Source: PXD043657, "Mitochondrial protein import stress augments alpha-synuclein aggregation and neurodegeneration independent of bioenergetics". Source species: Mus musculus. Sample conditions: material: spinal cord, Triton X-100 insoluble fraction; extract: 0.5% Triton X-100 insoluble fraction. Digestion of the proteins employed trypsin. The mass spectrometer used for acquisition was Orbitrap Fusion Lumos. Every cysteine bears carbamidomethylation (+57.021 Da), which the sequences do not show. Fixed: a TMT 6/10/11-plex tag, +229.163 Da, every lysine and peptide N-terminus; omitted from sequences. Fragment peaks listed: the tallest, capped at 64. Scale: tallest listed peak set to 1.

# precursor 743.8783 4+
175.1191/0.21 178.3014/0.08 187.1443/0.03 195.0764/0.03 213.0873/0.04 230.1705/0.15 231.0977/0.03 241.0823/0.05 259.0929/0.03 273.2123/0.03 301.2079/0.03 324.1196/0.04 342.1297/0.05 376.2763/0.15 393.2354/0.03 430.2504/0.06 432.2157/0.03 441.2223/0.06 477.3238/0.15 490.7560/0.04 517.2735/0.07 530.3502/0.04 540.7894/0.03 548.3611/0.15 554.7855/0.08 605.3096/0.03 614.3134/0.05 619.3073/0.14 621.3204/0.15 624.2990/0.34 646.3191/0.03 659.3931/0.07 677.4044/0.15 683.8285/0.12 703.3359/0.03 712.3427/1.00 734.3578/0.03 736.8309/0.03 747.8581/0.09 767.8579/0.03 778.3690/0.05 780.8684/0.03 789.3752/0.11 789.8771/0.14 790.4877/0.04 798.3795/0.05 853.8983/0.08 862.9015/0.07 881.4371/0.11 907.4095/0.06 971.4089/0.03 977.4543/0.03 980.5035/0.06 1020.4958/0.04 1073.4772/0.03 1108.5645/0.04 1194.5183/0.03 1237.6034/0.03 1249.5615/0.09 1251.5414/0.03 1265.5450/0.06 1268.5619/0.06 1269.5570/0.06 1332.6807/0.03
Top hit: YYTSHVQEEQTEVEETIEATK - confident, 99%
Formula: C124[13C]8H204N28[15N]2O47
Theoretical neutral mass: 2971.4704 Da
Error: +4.6 ppm
Intensity explained: 40%
Bond coverage: 14 of 20
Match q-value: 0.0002
Species: Mus musculus
Precursor neutral mass: 2971.484 Da
Fragment ions: whole tag = 230.1705; y1+ = 376.2763; b1+ = 393.2354; b5-H2O++ = 432.2157; b5++ = 441.2223; y2+ = 477.3238; b6++ = 490.7560; y3-H2O+ = 530.3502; y3+ = 548.3611; b7++ = 554.7855; b8++ = 619.3073; y4-H2O+ = 659.3931; y4+ = 677.4044; b9++ = 683.8285; b10++ = 747.8581; b11-H2O++ = 789.3752; b11-H2O++ isotope = 789.8771; y5+ = 790.4877; b11++ = 798.3795; b12-H2O++ = 853.8983; b12++ = 862.9015; b5+ = 881.4371; b6+ = 980.5035; b7+ = 1108.5645; b8+ = 1237.6034